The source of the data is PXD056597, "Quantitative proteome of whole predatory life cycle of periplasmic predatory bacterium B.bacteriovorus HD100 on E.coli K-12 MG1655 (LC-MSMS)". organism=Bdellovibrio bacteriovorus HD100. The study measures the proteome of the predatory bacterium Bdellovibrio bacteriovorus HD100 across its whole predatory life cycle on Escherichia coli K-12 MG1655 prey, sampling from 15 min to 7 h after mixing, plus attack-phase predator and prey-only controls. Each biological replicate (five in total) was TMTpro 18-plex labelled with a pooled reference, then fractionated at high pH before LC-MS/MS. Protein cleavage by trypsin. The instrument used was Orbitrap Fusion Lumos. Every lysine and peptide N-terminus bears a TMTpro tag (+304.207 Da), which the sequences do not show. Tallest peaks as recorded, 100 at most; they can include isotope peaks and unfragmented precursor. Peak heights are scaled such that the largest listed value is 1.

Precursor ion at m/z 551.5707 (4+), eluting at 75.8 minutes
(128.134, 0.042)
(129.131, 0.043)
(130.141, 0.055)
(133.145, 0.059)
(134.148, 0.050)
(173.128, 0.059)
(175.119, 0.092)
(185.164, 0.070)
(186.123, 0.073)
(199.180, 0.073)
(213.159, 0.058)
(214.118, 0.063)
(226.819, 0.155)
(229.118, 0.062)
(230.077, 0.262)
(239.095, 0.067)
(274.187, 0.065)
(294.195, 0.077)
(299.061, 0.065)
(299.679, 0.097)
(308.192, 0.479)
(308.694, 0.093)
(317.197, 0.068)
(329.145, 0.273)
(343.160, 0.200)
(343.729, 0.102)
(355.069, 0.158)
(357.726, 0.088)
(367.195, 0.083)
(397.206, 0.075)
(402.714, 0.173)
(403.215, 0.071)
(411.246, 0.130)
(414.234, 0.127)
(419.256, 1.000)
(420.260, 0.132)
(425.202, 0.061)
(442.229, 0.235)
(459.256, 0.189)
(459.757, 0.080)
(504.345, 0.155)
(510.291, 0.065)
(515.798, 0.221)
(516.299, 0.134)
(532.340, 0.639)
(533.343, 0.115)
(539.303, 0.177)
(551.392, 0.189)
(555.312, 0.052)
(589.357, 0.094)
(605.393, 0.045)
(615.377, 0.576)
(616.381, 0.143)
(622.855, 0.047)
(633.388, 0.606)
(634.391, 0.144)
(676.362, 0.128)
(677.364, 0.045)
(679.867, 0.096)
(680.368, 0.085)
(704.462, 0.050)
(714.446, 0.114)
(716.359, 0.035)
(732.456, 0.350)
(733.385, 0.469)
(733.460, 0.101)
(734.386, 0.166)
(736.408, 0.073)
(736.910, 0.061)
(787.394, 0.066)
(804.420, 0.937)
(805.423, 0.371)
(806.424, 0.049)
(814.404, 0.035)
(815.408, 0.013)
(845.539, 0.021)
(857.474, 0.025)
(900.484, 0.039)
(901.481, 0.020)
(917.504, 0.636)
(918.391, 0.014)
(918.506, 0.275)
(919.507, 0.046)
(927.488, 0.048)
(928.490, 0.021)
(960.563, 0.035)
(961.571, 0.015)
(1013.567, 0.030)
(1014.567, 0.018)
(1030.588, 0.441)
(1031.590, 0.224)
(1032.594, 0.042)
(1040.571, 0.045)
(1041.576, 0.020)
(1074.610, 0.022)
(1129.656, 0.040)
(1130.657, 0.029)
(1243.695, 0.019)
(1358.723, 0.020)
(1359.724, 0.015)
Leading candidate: NLTVLDNVLIAGHQHVR
Confidence in the match: 99%
Runners-up: none close
Mods: only the fixed ones
Backbone bonds with an ion: 16 of 16
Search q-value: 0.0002
Protein's organism: Bdellovibrio bacteriovorus
Neutral mass: 2202.254 Da
Fragment matches: b1 (419.256) | y7 (804.420) | b2 (532.340) | y8 (917.504) | b3 (633.388) | b3-H2O (615.377) | y6 (733.385) | y9 (1030.588) | y7 M+1 (805.423) | b4 (732.456) | y8 M+1 (918.506) | int(DNV) (329.145) | int(DN) (230.077) | int(VLDN) (442.229) | y9 M+1 (1031.590) | y9^2+ (515.798) | int(LDN) (343.160) | y8^2+ (459.256) | y4 (539.303) | y7^2+ (402.714) | y6 M+1 (734.386) | a2 (504.345) | b3 M+1 (634.391) | b3-H2O M+1 (616.381) | y9^2+ M+1 (516.299) | b1 M+1 (420.260) | y3 (411.246) | y5 (676.362) | b2 M+1 (533.343) | b4-H2O (714.446) | b4 M+1 (733.460) | y12^2+ (679.867) | y1 (175.119) | y12^2+ M+1 (680.368) | y6^2+ (367.195) | y8^2+ M+1 (459.757) | y13^2+ (736.408) | int(NV-CO) (186.123) | y7^2+ M+1 (403.215) | int(VL-CO) (185.164) | y7-NH3 (787.394) | y2 (274.187) | int(NV) (214.118) | int(LD) (229.118) | y13^2+ M+1 (736.910) | reporter ion (133.145) | int(VL) (213.159) | reporter ion (130.141) | reporter ion (134.148) | a4 (704.462) | y7 M+2 (806.424) | y8 M+2 (919.507) | a3 (605.393) | y5 M+1 (677.364) | reporter ion (129.131) | reporter ion (128.134) | y9 M+2 (1032.594) | y10 (1129.656) | y8-NH3 (900.484) | b6 (960.563) | y6-NH3 (716.359) | y9-NH3 (1013.567) | y10 M+1 (1130.657) | b7 (1074.610) | b5 (845.539) | y8-NH3 M+1 (901.481) | y12 (1358.723) | y11 (1243.695) | y9-NH3 M+1 (1014.567) | b6 M+1 (961.571) | y12 M+1 (1359.724)